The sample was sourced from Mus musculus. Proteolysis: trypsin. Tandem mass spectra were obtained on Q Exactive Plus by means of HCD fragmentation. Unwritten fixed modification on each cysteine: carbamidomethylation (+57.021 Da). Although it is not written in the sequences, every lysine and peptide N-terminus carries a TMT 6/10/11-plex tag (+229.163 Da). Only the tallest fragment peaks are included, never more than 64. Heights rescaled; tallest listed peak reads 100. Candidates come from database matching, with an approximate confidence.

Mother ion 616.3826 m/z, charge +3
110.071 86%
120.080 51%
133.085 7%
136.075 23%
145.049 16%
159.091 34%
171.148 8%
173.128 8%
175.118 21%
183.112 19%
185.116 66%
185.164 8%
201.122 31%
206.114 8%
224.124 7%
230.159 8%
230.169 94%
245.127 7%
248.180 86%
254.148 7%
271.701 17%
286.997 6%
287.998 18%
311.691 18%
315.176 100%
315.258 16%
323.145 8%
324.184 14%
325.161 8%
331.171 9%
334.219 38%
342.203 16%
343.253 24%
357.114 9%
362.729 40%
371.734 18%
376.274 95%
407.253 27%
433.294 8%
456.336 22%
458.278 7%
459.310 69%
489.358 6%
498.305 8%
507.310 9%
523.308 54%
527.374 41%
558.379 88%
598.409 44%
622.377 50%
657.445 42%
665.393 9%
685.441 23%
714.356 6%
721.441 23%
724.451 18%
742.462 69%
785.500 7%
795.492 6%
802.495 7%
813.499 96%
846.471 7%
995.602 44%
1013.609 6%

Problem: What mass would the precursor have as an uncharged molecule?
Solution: 1846.126 Da, where the mass equals 3 times (m/z − 1.00728).

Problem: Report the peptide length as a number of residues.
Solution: 14 amino acid residues.

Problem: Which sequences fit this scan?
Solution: ILAASGALSLVVM[Oxidation]K
Posterior probability: 99%

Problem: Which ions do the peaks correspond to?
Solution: y1 = 376.274, y2 = 523.308, y3 = 622.377, y3++ = 311.691, y4 = 721.441, b1 = 343.253, b2 = 456.336, b3 = 527.374, b4 = 598.409, b5 = 685.441, b6 = 742.462, b7 = 813.499, b9 = 1013.609, y2-CH4SO = 459.310, y3-CH4SO = 558.379, b6-H2O = 724.451, b7-H2O = 795.492, b9-H2O = 995.602, a1 = 315.258, a5 = 657.445, a7 = 785.500, intact tag = 230.169